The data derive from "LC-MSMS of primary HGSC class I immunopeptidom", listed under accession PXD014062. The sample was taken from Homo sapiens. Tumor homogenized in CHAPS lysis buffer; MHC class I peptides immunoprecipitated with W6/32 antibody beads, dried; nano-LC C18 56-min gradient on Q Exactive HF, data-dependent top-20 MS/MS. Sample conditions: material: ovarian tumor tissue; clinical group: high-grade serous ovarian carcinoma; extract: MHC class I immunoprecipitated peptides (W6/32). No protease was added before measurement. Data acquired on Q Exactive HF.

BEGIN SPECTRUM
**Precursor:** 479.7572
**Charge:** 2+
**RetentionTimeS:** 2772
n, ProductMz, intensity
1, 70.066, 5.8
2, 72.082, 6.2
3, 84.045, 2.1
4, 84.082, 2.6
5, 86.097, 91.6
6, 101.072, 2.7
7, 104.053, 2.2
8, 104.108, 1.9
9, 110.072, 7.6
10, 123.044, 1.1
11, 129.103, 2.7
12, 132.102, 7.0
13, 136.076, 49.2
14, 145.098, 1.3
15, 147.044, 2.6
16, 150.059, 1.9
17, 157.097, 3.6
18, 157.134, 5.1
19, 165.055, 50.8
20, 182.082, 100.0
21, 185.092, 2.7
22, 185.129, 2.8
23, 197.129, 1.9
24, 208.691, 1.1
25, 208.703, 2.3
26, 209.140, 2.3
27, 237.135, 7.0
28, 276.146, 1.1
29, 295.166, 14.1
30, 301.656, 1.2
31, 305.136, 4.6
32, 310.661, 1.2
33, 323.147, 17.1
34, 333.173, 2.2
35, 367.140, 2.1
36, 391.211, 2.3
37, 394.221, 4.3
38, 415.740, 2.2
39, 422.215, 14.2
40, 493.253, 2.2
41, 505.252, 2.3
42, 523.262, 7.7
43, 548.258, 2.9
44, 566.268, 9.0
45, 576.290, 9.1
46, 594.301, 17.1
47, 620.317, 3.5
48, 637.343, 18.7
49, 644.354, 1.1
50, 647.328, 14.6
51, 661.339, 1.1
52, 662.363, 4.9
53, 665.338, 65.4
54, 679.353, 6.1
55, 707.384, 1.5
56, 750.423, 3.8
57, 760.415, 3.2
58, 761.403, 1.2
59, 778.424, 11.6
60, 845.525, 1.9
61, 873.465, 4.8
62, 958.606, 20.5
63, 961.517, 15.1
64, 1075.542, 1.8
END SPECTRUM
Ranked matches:
1) GQHVTAALY-(-0.98) (secure)
Modified residues: amidation on the C-terminus
Elemental formula: C43H67N13O12
Calculated mass: 957.5032 Da
Mass error: -3.5 ppm
Share of listed intensity explained: 56%
Cleavages seen: 6 of 8
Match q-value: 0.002
Protein: F-box only protein 21 (FBXO21, O94952)
Protein's organism: Homo sapiens
Fragment annotation: 72.082 immonium V, 84.045 immonium Q-NH3, 86.097 immonium L/I, 101.072 immonium Q, 110.072 immonium H, 136.076 immonium Y, 157.134 internal-AL-CO, 185.129 internal-AL, 209.140 internal-HV-CO, 237.135 internal-HV, 305.136 b3-H2O, 323.147 b3, 333.173 b7²⁺, 394.221 a4, 422.215 b4, 505.252 b5-H2O, 523.262 b5, 576.290 b6-H2O, 594.301 b6, 637.343 a7, 647.328 b7-H2O, 665.338 b7, 750.423 a8, 760.415 b8-H2O, 778.424 b8